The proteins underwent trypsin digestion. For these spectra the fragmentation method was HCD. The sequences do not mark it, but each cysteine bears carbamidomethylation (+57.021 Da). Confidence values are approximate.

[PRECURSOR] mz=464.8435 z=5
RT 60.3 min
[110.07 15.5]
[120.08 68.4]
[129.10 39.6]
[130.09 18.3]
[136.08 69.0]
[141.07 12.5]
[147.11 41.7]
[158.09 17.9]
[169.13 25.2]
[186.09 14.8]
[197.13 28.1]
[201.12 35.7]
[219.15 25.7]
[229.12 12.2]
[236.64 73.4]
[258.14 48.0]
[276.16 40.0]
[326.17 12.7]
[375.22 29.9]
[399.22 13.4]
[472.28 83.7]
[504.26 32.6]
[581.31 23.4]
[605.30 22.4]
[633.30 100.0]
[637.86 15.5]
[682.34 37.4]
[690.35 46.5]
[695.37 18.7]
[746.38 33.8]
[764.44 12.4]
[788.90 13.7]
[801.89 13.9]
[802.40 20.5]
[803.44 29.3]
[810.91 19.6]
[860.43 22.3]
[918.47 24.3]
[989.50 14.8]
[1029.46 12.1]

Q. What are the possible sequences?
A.
#1 ARFEELNADLFRGTLDPVEK - secure

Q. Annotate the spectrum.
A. 120.08 [F immonium]; 129.10 [y1-H2O]; 130.09 [y1-NH3]; 147.11 [y1]; 158.09 [int. NA-CO]; 169.13 [int. PV-CO]; 186.09 [int. NA]; 197.13 [int. PV]; 201.12 [int. DL-CO]; 229.12 [int. DL]; 236.64 [y4++]; 258.14 [y2-H2O]; 276.16 [y2]; 326.17 [int. LDP]; 375.22 [y3]; 472.28 [y4]; 504.26 [b4]; 581.31 [y10++]; 605.30 [a5]; 633.30 [b5]; 637.86 [y11++]; 695.37 [y12++]; 746.38 [b6]; 802.40 [b14-NH3++]; 810.91 [b14++]; 860.43 [b7]; 1029.46 [b9-NH3]